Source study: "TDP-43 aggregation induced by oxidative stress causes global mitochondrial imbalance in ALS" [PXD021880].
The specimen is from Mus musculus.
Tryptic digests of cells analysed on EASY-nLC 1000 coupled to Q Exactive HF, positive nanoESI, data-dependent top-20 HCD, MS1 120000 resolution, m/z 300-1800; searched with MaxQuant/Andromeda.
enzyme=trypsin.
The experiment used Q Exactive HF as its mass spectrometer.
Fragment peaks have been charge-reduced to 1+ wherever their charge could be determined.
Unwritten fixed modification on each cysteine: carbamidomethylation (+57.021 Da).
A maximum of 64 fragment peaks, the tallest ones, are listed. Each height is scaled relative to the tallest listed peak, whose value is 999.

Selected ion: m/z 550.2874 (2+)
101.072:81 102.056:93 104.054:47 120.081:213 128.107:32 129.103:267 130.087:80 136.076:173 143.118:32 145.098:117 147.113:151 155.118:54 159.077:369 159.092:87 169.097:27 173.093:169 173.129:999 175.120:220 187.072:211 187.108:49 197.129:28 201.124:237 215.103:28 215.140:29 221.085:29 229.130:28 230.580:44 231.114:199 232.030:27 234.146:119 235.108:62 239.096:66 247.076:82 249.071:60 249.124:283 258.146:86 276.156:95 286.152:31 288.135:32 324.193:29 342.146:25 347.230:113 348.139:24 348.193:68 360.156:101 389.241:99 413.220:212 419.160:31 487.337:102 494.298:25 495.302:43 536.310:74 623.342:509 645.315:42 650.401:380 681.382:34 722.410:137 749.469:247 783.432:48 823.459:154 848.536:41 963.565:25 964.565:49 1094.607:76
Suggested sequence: EFTVSFLEK
Assignment confidence: 99%
Modifications: none; Formula: C52H78N10O16; Precursor error: +0.5 ppm; Backbone bonds with an ion: 7 of 8; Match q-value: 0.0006; Protein match: SHC SH2 domain-binding protein 1 (Shcbp1, Q9Z179); Organism: Mus musculus; Precursor neutral mass: 1098.560 Da
Ions assigned:
  102.056 a1
  120.081 imm. F
  129.103 y1-H2O
  130.087 y1-NH3
  147.113 y1
  249.124 a2
  258.146 y2-H2O
  276.156 y2
  348.193 int FTV
  360.156 b3-H2O
  389.241 y3
  536.310 y4
  623.342 y5
  722.410 y6
  823.459 y7